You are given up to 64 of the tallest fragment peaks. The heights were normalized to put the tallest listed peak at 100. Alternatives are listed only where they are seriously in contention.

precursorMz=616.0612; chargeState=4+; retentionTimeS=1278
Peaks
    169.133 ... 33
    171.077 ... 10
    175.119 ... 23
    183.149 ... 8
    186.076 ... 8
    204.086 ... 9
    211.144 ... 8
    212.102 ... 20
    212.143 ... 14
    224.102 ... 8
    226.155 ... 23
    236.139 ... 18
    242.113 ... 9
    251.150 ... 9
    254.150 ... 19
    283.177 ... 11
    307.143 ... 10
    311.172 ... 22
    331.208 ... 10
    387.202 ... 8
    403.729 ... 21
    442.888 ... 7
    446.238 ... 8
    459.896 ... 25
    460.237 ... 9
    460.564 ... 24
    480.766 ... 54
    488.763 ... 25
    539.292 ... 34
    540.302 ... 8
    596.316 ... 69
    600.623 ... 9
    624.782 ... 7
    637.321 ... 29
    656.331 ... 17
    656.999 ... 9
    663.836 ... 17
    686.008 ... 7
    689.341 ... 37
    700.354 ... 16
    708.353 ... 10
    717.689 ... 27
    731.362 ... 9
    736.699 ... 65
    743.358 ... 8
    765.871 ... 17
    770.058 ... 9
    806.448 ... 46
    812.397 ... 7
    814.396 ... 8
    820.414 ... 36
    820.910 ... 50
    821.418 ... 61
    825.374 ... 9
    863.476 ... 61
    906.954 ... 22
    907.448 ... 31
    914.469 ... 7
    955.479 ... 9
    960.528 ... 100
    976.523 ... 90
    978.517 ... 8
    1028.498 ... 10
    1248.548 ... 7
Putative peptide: GPVGPSGPPGKDGTSGHP[+15.9949]GPIGPP[+15.9949]GPR
Confidence: 0.65
Measured neutral mass: 2460.216 Da
Assignments:
171.08 → int(P[+15.9949]G)
175.12 → y1
183.15 → int(PI-CO)
211.14 → int(PI)
224.10 → int(GPS-H2O)
226.16 → a3
236.14 → b3-H2O
242.11 → int(GPS)
254.15 → b3
283.18 → a4
311.17 → b4
403.73 → y8++
488.76 → y10++
539.29 → y5
596.32 → y6
637.32 → y20+++
656.33 → y21+++
708.35 → y15++
717.69 → y23+++
736.70 → y24+++
743.36 → b17++
765.87 → y16++
806.45 → y8
820.91 → y17-H2O++
821.42 → y17-H2O++ 13C
863.48 → y9
906.95 → y19++
907.45 → y19++ 13C
914.47 → b11-NH3
955.48 → y20++
976.52 → y10

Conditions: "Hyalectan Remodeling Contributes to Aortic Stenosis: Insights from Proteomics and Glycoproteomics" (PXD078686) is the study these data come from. Biological source: Homo sapiens. Recorded for this sample: material: aortic valve leaflet; extract: 4 M guanidine hydrochloride extract (core matrisome), deglycosylated. Digested with trypsin. Mass spectrometer: Q Exactive HF. Fragmentation method: HCD.